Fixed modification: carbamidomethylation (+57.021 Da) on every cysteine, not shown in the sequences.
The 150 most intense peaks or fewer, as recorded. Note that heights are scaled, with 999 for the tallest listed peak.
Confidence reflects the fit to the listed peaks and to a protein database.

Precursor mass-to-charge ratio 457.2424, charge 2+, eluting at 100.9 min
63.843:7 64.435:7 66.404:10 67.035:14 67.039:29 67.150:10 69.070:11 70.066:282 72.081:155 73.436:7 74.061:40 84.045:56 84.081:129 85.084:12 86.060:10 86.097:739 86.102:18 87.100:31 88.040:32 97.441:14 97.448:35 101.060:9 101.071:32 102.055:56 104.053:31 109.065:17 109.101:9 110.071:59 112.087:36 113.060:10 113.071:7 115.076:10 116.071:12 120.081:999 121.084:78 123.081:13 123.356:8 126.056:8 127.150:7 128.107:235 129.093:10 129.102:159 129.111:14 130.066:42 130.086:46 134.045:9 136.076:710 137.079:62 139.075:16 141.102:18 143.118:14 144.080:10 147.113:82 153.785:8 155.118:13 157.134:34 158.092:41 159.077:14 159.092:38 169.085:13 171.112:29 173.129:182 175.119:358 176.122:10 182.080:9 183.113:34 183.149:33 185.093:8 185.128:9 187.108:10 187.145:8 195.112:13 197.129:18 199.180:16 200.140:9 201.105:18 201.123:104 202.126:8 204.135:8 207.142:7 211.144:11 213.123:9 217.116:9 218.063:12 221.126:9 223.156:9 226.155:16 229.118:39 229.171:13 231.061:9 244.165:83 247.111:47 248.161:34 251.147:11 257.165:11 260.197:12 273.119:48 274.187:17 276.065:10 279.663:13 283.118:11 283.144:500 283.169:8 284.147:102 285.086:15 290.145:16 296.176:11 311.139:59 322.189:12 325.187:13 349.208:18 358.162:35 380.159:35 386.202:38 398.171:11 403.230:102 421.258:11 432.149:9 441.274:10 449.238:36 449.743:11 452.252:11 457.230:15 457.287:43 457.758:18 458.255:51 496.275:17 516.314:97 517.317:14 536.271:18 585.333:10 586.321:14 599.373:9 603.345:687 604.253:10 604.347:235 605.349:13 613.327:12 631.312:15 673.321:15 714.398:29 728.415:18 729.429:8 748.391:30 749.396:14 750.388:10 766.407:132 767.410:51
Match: FYSLLDR
Conf.: confident
Modifications: none
Elemental formula: C43H64N10O12
Calculated monoisotopic mass: 912.4705 Da
Matched intensity: 66%
Bond coverage: 6 of 6
Protein match: Oligophrenin-1 (Ophn1, Q99J31)
Protein's organism: Mus musculus
Fragment annotation:
ion	m/z
y1	175.119
y2	290.145
y3	403.230
y4	516.314
y5	603.345
y6	766.407
b2	311.139
b3	398.171
y1-NH3	158.092
y2-NH3	273.119
y3-NH3	386.202
y5-H2O	585.333
y5-NH3	586.321
y6-H2O	748.391
b3-H2O	380.159
a2	283.144
internal-SL-CO	173.129
internal-SL-H2O	183.113
internal-SL	201.123
internal-LD	229.118
imm L/I	86.097
imm D	88.040
imm R-NH3	112.087
imm F	120.081
imm Y	136.076
imm L/I M+1	87.100
imm F M+1	121.084
imm Y M+1	137.079
y1 M+1	176.122
internal-SL M+1	202.126
a2 M+1	284.147
y4 M+1	517.317
y5 M+1	604.347
y5 M+2	605.349
y6-H2O M+1	749.396
y6 M+1	767.410

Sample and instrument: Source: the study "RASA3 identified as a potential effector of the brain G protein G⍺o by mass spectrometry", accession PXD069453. The sample comes from Mus musculus. Experimental condition: material: whole brain lysate immunoprecipitate; treatment: anti-Gαo IP, GDP; dose: 100 µM nucleotide; extract: gel plug in-gel tryptic digest. The digestion used trypsin. Acquisition: HCD on Q Exactive Plus.